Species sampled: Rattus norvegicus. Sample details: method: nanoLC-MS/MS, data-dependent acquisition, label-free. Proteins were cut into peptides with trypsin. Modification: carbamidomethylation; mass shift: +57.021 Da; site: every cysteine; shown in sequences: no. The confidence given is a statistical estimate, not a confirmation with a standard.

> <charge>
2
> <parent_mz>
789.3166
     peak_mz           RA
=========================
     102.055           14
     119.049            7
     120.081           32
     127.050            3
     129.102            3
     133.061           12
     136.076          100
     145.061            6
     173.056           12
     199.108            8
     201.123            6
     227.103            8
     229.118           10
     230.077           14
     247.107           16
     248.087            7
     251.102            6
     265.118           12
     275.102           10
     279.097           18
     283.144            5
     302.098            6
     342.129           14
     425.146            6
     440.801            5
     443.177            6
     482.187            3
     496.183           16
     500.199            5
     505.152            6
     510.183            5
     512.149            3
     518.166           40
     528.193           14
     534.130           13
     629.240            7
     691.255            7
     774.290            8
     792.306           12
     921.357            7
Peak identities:
- 133.061: y(2) +GG
- 248.087: y(3) +D
- 199.108: b(2) +TP
- 443.177: b(4) +ED
- 500.199: b(5) +G
- 629.240: b(6) +E
- 792.306: b(7) +Y
- 230.077: y(3)-H2O
- 482.187: b(5)-H2O
- 774.290: b(7)-H2O
- 921.357: b(8)-H2O
- 145.061: internal DG-CO
- 173.056: internal DG
- 201.123: internal VE-CO
- 227.103: internal PE
- 229.118: internal VE
- 251.102: internal YD-CO
- 279.097: internal YD
- 302.098: internal EDG
- 342.129: internal PED
- 528.193: internal PEDGE
- 691.255: internal PEDGEY
- 102.055: Imm-E
- 120.081: Imm-F
- 136.076: Imm-Y
Sequences that fit:
- TPEDGEYFVEYDGG, near certain
Calculated monoisotopic mass: 1576.6205 Da
Explained intensity: 69%
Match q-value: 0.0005
Termini: one end was not made by the enzyme
Residues the ladder does not order: T1-P2, E3-D4, F8-Y11